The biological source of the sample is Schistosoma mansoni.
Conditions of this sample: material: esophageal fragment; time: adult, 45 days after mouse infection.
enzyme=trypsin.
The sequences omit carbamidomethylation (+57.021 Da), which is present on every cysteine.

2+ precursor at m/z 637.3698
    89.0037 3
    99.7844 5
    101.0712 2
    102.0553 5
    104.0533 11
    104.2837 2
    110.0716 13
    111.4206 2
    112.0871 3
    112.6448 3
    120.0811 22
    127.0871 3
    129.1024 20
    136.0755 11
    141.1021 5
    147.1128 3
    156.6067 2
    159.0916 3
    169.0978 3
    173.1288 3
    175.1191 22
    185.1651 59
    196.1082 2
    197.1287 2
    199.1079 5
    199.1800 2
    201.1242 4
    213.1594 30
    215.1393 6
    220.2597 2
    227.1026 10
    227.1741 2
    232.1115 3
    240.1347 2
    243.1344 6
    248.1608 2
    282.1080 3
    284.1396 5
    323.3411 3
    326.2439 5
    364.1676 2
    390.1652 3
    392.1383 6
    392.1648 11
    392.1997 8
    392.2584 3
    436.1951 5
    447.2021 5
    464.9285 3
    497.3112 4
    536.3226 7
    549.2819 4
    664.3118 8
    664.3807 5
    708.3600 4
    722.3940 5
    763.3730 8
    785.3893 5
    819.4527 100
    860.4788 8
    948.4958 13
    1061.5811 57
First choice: VILEPWYVVR, probability 99%
Elemental formula: C63H96N14O14
Calculated mass: 1272.7230 Da
Error: +1.6 ppm
Share of listed intensity explained: 63%
Bond coverage: 6 of 9
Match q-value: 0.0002
Order taken from the database: V1-I2, Y7-V9
Assigned peaks:
102.0553  imm E
112.0871  imm R-NH3
136.0755  imm Y
159.0916  imm W
175.1191  y1
185.1651  a2
199.1079  int. EP-CO
199.1800  int. IL-CO
213.1594  b2
215.1393  int. LE-CO
227.1026  int. EP
227.1741  int. IL
243.1344  int. LE
284.1396  int. PW
326.2439  b3
447.2021  int. PWY
536.3226  y4
722.3940  y5
819.4527  y6
948.4958  y7
1061.5811  y8